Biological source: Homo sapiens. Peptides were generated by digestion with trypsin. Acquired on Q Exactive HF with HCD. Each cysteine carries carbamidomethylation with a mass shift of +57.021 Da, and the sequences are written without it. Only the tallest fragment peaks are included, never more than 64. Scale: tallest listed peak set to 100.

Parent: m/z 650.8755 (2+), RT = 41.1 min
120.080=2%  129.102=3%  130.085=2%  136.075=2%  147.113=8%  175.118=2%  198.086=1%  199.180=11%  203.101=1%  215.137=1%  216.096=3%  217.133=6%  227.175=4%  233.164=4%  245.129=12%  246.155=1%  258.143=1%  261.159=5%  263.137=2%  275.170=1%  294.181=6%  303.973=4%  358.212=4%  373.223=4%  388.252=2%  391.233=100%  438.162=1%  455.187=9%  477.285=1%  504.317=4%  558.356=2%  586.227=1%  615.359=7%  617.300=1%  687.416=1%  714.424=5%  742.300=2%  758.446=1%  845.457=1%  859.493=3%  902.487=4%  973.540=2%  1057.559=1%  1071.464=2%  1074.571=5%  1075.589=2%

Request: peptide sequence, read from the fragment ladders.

In neutral form, the 2+ precursor at m/z 650.8755 has a mass of 1299.736 Da.

y series read C-terminus first; origin at water plus a proton (19.018):
y1 147.113: +128.095 = K
y2 275.170: +128.057 = Q
y3 388.252: +113.082 = L/I
y5 558.356: +170.104 = maybe A + V, or G + L/I; order not shown
y6 687.416: +129.060 = E
y7 758.446: +71.030 = A
y8 859.493: +101.047 = T
y9 973.540: +114.047 = N
y10 1074.571: +101.031 = T
Beyond the last y ion, up to the whole peptide (MH+): 226.17 = possibly L/I + L/I

From these steps alone: [226.17 Da]TNTAE[170.104 Da]LQK. Leu and Ile weigh the same, so both are written L.

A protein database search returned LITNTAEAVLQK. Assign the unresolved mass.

226.17: LI, 226.168 by calculation
170.104: AV, 170.106 by calculation
The peptide's calculated mass is 1299.740 Da.

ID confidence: 0.90
Explained peaks:
147.113: y1
275.170: y2
388.252: y3
558.356: y5
687.416: y6
758.446: y7
859.493: y8
973.540: y9
1074.571: y10
227.175: b2
129.102: y1-H2O
130.085: y1-NH3
258.143: y2-NH3
1057.559: y10-NH3
199.180: a2